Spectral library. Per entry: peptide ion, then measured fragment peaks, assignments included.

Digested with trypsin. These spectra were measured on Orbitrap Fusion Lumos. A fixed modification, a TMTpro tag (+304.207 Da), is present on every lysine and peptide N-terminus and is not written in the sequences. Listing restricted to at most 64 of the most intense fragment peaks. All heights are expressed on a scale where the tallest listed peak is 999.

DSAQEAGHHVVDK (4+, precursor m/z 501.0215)
110.071	214 imm H
225.267	60
226.816	515
226.831	231
230.169	106
237.134	97 int HV
241.081	65
244.642	57
305.216	77 intact tag
314.136	79
323.225	85
367.173	60
395.168	76 int EAGH
413.267	73
420.240	431 b1
436.253	56
451.275	160 y5²⁺
451.320	363 y1
469.321	85
478.203	64
479.279	113 a2
489.262	382 b2-H2O
507.273	999 b2
514.216	98
519.805	120 y6²⁺
550.316	159 a3
566.346	561 y2
578.309	691 b3
583.833	217 y8²⁺
605.800	60
615.263	101
619.296	82 b9²⁺
639.356	99 y9-H2O²⁺
648.356	92 y9²⁺
665.414	586 y3
669.334	66
703.872	196 y10-NH3²⁺
706.370	213 b4
712.384	56 y10²⁺
724.317	60
737.038	54
759.342	60
764.484	316 y4
839.472	62
901.536	156 y5
Confidence: high